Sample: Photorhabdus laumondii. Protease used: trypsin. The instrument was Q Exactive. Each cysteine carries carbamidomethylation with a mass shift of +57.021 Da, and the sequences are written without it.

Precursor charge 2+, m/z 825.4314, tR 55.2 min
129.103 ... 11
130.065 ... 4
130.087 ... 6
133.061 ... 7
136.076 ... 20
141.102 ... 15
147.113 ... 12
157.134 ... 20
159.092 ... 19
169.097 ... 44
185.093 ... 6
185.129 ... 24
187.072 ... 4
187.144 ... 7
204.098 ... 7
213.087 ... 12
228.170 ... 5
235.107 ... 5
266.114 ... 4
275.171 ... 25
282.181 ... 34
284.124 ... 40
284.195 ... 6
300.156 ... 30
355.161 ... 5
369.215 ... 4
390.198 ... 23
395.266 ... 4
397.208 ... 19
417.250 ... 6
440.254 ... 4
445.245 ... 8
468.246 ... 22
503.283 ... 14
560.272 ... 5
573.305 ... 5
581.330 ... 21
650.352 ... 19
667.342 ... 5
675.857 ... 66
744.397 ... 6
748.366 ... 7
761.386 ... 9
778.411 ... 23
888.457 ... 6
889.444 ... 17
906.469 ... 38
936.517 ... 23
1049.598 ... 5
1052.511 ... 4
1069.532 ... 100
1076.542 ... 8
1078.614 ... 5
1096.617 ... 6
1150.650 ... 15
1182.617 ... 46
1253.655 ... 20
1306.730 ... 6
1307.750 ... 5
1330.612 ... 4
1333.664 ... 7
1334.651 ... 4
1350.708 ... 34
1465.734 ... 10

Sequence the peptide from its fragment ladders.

Precursor m/z 825.4314 at 2+ works out to 1648.848 Da neutral mass.

The y series goes from the C-terminus, and its starting value is water plus a proton (19.018):
y1 147.113: +128.095 = K
y(n) 275.171: +128.058 = possibly Q, or A + G
y(n) 390.198: +115.027 = D
y(n) 503.283: +113.085 = L/I
y(n) 650.352: +147.069 = F
y(n) 778.411: +128.059 = Q
y(n) 906.469: +128.058 = Q
y(n) 1069.532: +163.063 = Y
y(n) 1182.617: +113.085 = L/I
y(n) 1253.655: +71.038 = A
y(n) 1350.708: +97.053 = P
y(n) 1465.734: +115.026 = D
Remaining mass between the last y ion and MH+: 184.12 = possibly A + L/I

Here is the b series, read from the N-terminus and starting from a proton (1.007):
b2 185.129: +184.122 = possibly A + L/I
b3 300.156: +115.027 = D
b4 397.208: +97.052 = P
b5 468.246: +71.038 = A
b6 581.330: +113.084 = L/I
b7 744.397: +163.067 = Y

Sequence with mass gaps: <gap 184.122>DPALYQQFLD<gap 128.058>K. I and L are not distinguished.

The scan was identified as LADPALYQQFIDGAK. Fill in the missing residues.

The gap of 184.122 is LA, calculated 184.121.
The gap of 128.058 is GA, calculated 128.059.
Total: 1648.846 Da calculated, 1648.848 Da from the precursor.

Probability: 0.99
Assignments: y1 at 147.113 | y3 at 275.171 | y4 at 390.198 | y5 at 503.283 | y6 at 650.352 | y7 at 778.411 | y8 at 906.469 | y9 at 1069.532 | y10 at 1182.617 | y11 at 1253.655 | y12 at 1350.708 | y12++ at 675.857 | y13 at 1465.734 | b2 at 185.129 | b3 at 300.156 | b4 at 397.208 | b5 at 468.246 | b6 at 581.330 | b7 at 744.397 | y1-H2O at 129.103 | y1-NH3 at 130.087 | y7-NH3 at 761.386 | y8-H2O at 888.457 | y8-NH3 at 889.444 | y9-NH3 at 1052.511 | y12-NH3++ at 667.342 | a2 at 157.134 | a4 at 369.215 | a5 at 440.254 | int PA-CO at 141.102 | int PA at 169.097 | int DP-CO at 185.093 | int AD at 187.072 | int DP at 213.087 | int PAL at 282.181 | int ADP at 284.124 | int ADPA at 355.161 | int PALY at 445.245 | int PALYQ at 573.305 | immonium Y at 136.076